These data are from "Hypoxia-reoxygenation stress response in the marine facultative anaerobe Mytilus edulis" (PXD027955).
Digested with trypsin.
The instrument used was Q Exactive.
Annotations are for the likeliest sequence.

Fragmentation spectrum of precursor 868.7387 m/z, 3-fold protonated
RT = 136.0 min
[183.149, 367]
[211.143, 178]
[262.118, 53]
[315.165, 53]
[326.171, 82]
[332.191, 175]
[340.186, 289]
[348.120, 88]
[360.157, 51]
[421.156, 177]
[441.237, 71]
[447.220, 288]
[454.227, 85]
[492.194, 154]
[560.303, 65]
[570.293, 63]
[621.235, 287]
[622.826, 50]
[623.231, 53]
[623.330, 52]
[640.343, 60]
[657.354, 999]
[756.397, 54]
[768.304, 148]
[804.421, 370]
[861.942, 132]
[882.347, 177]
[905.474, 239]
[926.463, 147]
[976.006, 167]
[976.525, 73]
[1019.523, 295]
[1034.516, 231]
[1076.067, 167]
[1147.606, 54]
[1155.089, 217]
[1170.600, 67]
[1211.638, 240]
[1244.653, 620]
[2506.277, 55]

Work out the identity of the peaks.
332.191 y3; 447.220 y4; 560.303 y5; 657.354 y6; 804.421 y7; 905.474 y8; 1034.516 y9; 1147.606 y10; 1244.653 y11; 622.826 y11++; 861.942 y15++; 421.156 b3; 492.194 b4; 621.235 b5; 768.304 b6; 882.347 b7; 315.165 y3-NH3; 183.149 int(LP-CO); 211.143 int(LP); 262.118 int(FN); 326.171 int(PID); 340.186 int(PLE); 348.120 int(M(ox)AE); 441.237 int(PLET); 454.227 int(PIDQ); 623.330 y11++ 13C

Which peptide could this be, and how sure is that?
C(cam)IM(ox)AEFNYDSLPLETFPIDQGK
Assignment confidence: almost certain, 99%

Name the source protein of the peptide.
SQOR (MEDL_41489, A0A8S3T3V0), residues 391 to 412.

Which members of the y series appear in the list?
y3, y4, y5, y6, y7, y8, y9, y10, y11 and y15.

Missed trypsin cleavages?
Missed cleavages: none.